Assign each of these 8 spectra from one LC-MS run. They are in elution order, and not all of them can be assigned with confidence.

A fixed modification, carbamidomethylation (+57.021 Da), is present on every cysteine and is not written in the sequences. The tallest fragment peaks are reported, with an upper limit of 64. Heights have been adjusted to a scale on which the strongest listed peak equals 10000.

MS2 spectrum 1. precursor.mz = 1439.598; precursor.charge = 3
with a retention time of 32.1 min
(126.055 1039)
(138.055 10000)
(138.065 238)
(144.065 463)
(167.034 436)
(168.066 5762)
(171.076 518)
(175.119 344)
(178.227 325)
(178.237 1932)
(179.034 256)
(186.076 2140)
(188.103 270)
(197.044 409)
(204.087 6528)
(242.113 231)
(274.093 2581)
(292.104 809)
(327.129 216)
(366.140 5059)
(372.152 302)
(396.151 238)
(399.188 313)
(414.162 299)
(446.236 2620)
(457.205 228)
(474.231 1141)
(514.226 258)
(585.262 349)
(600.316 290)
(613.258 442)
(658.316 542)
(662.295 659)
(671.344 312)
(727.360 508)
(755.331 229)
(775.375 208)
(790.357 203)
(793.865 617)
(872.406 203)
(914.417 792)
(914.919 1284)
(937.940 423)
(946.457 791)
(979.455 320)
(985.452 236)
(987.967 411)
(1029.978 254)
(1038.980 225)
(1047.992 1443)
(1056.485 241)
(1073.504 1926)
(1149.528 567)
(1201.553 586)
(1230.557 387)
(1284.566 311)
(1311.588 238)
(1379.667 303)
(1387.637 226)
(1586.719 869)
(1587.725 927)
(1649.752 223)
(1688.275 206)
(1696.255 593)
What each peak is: 175.119 = y1 +R | 446.236 = y4 +PSS | 658.316 = y6 +PD | 979.455 = y9 +TGY | 600.316 = b5 | 138.055 = HexNAc fragment | 144.065 = HexNAc fragment | 168.066 = HexNAc-2H2O | 186.076 = HexNAc-H2O | 204.087 = HexNAc | 274.093 = NeuAc-H2O | 292.104 = NeuAc | 366.140 = HexHexNAc | 946.457 = Y0++ | 1047.992 = Y1++ | 1149.528 = Y2++ | 1230.557 = Y3++ | 1311.588 = Y4++
Possible identities:
* TVYVHANQTGYPDPSSR with an N-glycan of about 2425 Da, composition not settled - 90%
Precursor neutral mass: 4315.772 Da

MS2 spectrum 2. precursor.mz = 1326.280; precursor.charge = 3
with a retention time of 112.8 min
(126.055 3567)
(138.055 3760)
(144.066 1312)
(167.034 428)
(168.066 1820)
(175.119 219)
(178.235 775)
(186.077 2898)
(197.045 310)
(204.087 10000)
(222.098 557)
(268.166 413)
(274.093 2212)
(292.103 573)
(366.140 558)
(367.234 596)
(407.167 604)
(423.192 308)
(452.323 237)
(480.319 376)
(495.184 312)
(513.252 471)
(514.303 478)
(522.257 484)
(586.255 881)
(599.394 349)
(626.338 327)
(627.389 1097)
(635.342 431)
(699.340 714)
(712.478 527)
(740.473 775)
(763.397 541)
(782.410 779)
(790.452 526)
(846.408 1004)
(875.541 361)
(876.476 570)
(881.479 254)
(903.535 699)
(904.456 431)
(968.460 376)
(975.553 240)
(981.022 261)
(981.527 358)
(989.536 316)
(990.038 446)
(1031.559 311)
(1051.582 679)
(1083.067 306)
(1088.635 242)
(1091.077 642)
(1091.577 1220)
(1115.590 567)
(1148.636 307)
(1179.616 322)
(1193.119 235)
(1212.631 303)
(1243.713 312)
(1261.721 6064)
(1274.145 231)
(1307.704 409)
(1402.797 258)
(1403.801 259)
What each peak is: 175.119 = y1 +R | 513.252 = y4 +SHN | 626.338 = y5 +L | 763.397 = y6 +H | 876.476 = y7 +L | 975.553 = y8 +V | 1088.635 = y9 +L | 1402.797 = y12 +SNL | 138.055 = HexNAc fragment | 144.066 = HexNAc fragment | 168.066 = HexNAc-2H2O | 186.077 = HexNAc-H2O | 204.087 = HexNAc | 366.140 = HexHexNAc | 989.536 = Y0++ | 1091.077 = Y1++ | 990.038 = Y0++ M+1 | 1091.577 = Y1++ M+1 | 1403.801 = y12 M+1
Possible identities:
* NSFNISNLLVLHLSHNR, glycosylated (about 1997 Da of glycan, composition uncertain), taking the precursor as the M+2 isotope peak - 90%
Precursor neutral mass: 3975.818 Da

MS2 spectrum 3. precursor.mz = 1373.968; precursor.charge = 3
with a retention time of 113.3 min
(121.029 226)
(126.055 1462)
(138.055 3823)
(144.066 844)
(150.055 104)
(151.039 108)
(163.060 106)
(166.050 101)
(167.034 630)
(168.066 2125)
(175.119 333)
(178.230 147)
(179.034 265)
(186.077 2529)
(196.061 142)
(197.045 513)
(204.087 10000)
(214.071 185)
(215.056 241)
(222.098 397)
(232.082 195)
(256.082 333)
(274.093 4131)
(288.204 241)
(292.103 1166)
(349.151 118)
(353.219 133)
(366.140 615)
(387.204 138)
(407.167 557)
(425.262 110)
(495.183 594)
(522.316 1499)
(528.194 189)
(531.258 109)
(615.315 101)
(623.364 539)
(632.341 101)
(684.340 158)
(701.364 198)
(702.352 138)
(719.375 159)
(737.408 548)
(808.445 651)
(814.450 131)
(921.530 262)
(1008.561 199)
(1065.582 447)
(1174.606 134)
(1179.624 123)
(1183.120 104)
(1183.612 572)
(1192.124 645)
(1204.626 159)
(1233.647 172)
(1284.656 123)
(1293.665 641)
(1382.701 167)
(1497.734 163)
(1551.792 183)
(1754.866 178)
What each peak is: 175.119 = y1 +R | 288.204 = y2 +L | 425.262 = y3 +H | 522.316 = y4 +P | 623.364 = y5 +T | 737.408 = y6 +N | 808.445 = y7 +A | 921.530 = y8 +L | 1008.561 = y9 +S | 1065.582 = y10 +G | 1179.624 = y11 +N | 1551.792 = y15 | 632.341 = b6 | 719.375 = b7 +S | 1204.626 = b12 | 353.219 = b4-H2O | 615.315 = b6-NH3 | 701.364 = b7-H2O | 702.352 = b7-NH3 | 814.450 = b8-H2O | 138.055 = HexNAc fragment | 144.066 = HexNAc fragment | 168.066 = HexNAc-2H2O | 186.077 = HexNAc-H2O | 204.087 = HexNAc | 366.140 = HexHexNAc | 528.194 = Hex2HexNAc | 1192.124 = Y0++ | 1293.665 = Y1++ | 349.151 = int. SFN
Possible identities:
* LGLSFNSISAVDNGSLANTPHLR with an N-glycan of about 1737 Da, composition not settled - 90%
Precursor neutral mass: 4118.882 Da

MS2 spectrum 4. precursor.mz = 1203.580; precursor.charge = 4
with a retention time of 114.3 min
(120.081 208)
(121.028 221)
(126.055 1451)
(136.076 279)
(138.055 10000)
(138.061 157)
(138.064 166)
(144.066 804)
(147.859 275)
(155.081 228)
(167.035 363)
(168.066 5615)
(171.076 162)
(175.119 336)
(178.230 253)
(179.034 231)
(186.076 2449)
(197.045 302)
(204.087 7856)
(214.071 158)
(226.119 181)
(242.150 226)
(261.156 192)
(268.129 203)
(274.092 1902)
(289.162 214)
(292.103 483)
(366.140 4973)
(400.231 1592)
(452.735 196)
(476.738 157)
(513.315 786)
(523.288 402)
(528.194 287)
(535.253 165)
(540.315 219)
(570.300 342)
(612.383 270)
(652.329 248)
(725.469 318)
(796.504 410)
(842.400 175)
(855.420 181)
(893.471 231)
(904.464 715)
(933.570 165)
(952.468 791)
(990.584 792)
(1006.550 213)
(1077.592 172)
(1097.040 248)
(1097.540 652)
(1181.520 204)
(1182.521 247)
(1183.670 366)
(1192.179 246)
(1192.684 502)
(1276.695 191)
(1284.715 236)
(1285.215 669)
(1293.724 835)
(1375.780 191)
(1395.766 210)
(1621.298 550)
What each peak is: 175.119 = y1 +R | 400.231 = y4 +PAG | 513.315 = y5 +L | 612.383 = y6 +V | 725.469 = y7 +L | 796.504 = y8 +A | 933.570 = y9 +H | 990.584 = y10 +G | 1375.780 = y14 | 242.150 = b2 +QL | 540.315 = b5 +INA | 1006.550 = y20-NH3++ | 523.288 = b5-NH3 | 1276.695 = b12-H2O | 138.055 = HexNAc fragment | 144.066 = HexNAc fragment | 168.066 = HexNAc-2H2O | 186.076 = HexNAc-H2O | 204.087 = HexNAc | 366.140 = HexHexNAc | 528.194 = Hex2HexNAc | 1192.179 = Y0++ | 1293.724 = Y1++ | 226.119 = int. PAG | 1192.684 = Y0++ M+1
Possible identities:
* QLINALQINNTAVGHALVLPAGR with an N-glycan of about 2426 Da, composition not settled, taking the precursor as the M+2 isotope peak - 90%
Precursor neutral mass: 4810.291 Da

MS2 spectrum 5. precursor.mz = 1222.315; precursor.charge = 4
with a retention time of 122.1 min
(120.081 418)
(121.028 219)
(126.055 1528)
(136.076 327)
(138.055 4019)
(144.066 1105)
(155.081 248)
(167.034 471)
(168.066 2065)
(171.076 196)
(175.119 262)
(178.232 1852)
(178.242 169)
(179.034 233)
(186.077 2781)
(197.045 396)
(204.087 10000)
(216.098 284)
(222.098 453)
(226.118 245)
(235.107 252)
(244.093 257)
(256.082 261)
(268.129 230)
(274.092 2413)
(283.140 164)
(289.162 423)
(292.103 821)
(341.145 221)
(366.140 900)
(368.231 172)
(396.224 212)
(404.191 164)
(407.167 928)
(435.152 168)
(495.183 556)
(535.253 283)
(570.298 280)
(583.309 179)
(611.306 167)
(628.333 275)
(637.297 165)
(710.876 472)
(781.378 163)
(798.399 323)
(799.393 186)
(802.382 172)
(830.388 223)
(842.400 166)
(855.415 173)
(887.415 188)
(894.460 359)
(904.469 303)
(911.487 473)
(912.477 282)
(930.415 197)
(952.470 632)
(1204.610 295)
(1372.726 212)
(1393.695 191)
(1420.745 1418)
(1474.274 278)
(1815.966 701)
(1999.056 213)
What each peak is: -
Possible identities: no reliable match
Precursor neutral mass: 4885.231 Da

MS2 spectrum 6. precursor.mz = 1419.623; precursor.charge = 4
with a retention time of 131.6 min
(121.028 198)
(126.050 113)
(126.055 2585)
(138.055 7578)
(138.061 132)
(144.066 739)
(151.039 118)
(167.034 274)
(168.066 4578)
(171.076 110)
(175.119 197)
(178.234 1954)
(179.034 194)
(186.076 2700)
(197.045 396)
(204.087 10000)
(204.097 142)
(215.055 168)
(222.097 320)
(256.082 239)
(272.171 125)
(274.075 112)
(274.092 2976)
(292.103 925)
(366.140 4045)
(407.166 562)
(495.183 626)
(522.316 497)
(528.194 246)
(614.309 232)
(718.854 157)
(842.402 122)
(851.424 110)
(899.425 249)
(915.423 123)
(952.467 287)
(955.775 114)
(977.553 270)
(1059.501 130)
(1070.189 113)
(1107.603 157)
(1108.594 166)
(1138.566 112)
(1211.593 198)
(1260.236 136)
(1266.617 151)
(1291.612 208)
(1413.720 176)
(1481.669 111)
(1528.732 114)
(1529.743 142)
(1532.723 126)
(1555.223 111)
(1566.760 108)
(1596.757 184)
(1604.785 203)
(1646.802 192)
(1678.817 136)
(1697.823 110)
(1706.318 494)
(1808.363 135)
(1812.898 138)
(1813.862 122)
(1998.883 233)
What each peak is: 175.119 = y1 +R | 522.316 = y4 +PHL | 977.553 = y8 | 1413.720 = y12 | 1528.732 = y13 +D | 1211.593 = y21++ | 1291.612 = y22++ +C | 138.055 = HexNAc fragment | 144.066 = HexNAc fragment | 168.066 = HexNAc-2H2O | 186.076 = HexNAc-H2O | 204.087 = HexNAc | 366.140 = HexHexNAc | 528.194 = Hex2HexNAc | 1070.189 = Y0+++ | 1604.785 = Y0++ | 1706.318 = Y1++ | 1529.743 = y13 M+1
Possible identities:
* INGTQICPNDLVAFHDFSSDLENVPHLR, glycosylated (about 2467 Da of glycan, composition uncertain) - 90%
Precursor neutral mass: 5674.463 Da

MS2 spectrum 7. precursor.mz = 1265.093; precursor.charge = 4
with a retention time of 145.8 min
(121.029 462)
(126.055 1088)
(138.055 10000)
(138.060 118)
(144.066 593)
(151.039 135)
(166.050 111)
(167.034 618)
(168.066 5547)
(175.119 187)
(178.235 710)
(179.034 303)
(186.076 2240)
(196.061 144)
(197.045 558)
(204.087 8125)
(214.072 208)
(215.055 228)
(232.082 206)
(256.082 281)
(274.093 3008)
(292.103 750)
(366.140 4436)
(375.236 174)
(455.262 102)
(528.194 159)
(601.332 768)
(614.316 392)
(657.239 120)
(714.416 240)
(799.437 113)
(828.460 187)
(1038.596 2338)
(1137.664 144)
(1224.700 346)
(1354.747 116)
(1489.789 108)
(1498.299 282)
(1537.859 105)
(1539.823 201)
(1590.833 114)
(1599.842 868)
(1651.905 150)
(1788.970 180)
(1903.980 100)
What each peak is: 175.119 = y1 +R | 375.236 = y3 +SL | 601.332 = y5 +PE | 714.416 = y6 +L | 828.460 = y7 +N | 1038.596 = y9 +PL | 1137.664 = y10 +V | 1224.700 = y11 +S | 1537.859 = y14 +ALE | 1651.905 = y15 +N | 1788.970 = y16 +H | 1903.980 = y17 +D | 455.262 = b4 | 799.437 = b7-NH3 | 138.055 = HexNAc fragment | 144.066 = HexNAc fragment | 168.066 = HexNAc-2H2O | 186.076 = HexNAc-H2O | 204.087 = HexNAc | 366.140 = HexHexNAc | 528.194 = Hex2HexNAc | 1498.299 = Y0++ | 1599.842 = Y1++
Possible identities:
* LNNLTFLYLDHNALESVPLNLPESLR, glycosylated (about 2061 Da of glycan, composition uncertain), taking the precursor as the M+1 isotope peak - 90%
Precursor neutral mass: 5056.343 Da

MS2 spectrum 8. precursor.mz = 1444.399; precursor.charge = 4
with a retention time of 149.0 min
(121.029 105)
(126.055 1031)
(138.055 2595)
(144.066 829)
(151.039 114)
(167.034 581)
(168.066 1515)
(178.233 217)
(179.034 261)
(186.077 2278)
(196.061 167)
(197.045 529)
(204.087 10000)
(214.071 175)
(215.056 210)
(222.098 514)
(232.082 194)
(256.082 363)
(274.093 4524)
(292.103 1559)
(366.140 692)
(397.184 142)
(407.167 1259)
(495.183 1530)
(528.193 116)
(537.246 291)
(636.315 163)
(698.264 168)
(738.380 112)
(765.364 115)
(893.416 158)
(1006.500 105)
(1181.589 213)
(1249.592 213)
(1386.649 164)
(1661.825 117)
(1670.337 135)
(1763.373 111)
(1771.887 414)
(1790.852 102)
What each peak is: 537.246 = y5 | 636.315 = y6 +V | 765.364 = y7 +E | 893.416 = y8 +Q | 1006.500 = y9 +I | 1249.592 = y11 +NE | 1386.649 = y12 +H | 1790.852 = y15 +YLQ | 738.380 = b7 | 138.055 = HexNAc fragment | 144.066 = HexNAc fragment | 168.066 = HexNAc-2H2O | 186.077 = HexNAc-H2O | 204.087 = HexNAc | 274.093 = NeuAc-H2O | 292.103 = NeuAc | 366.140 = HexHexNAc | 528.193 = Hex2HexNAc | 1181.589 = Y1+++ | 1670.337 = Y0++ | 1771.887 = Y1++ | 397.184 = int. PNNA
Possible identities:
* VPNNALEGLENLTALYLQHNEIQEVGSSMR plus an N-glycan near 2434 Da; its composition is open, taking the precursor as the M+1 isotope peak - 90%
Precursor neutral mass: 5773.567 Da

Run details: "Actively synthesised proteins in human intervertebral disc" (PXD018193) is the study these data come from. The material is from Homo sapiens. The study examines newly synthesised proteins in human intervertebral disc tissue to compare young (scoliosis surgery) and aged degenerated discs. Nucleus pulposus and annulus fibrosus explants were cultured ex vivo with heavy arginine and lysine so that only newly made proteins carry the label. Experimental condition: material: annulus fibrosus; clinical group: adolescent idiopathic scoliosis (young, non-degenerated); treatment: ex vivo explant culture with heavy arginine and lysine in hypoxia (1% oxygen); time: 7 days; medium: arginine- and lysine-free alpha-MEM with 10% dialysed FBS, Arg6 and Lys4. The digestion used trypsin. Mass spectrometer Orbitrap Fusion Lumos, fragmentation HCD.